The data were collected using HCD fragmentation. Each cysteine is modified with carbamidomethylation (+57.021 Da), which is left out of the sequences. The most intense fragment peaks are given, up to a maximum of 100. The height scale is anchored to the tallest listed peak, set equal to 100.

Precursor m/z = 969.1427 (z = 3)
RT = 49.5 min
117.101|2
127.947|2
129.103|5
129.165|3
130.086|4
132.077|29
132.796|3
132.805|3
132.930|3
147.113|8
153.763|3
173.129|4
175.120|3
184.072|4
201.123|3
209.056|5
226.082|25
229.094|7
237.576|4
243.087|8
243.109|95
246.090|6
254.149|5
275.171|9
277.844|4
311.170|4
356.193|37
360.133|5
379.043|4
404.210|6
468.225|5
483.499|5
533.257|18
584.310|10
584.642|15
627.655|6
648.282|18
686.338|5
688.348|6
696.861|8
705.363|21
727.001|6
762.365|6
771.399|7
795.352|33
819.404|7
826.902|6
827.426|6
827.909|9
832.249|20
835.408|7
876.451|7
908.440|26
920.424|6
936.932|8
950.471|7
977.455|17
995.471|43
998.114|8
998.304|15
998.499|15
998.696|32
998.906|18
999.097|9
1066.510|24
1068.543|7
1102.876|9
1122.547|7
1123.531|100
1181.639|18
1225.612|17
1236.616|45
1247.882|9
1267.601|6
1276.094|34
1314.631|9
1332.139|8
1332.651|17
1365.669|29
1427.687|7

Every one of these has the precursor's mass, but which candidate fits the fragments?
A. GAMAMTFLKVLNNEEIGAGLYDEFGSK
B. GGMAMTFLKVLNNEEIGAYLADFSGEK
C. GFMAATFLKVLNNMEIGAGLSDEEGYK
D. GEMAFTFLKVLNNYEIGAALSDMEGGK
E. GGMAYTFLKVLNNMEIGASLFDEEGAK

E
Count the b and y ions that match: 1 for A, 2 for B, 2 for C, 1 for D and 17 for E.

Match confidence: near certain
Peak annotations:
129.10  y(1)-H2O
130.09  y(1)-NH3
147.11  y(1)
201.12  y(2)-NH3
229.09  int(NN)
246.09  b(3)
275.17  y(3)
360.13  int(NNM)
404.21  y(4)
533.26  y(5)
648.28  y(6)
696.86  b(13)-NH3++
705.36  b(13)++
762.37  b(14)-NH3++
795.35  y(7)
826.90  b(15)-NH3++
835.41  b(15)++
908.44  y(8)
977.46  y(9)-H2O
995.47  y(9)
1066.51  y(10)
1068.54  b(10)
1123.53  y(11)
1181.64  b(11)
1236.62  y(12)
1365.67  y(13)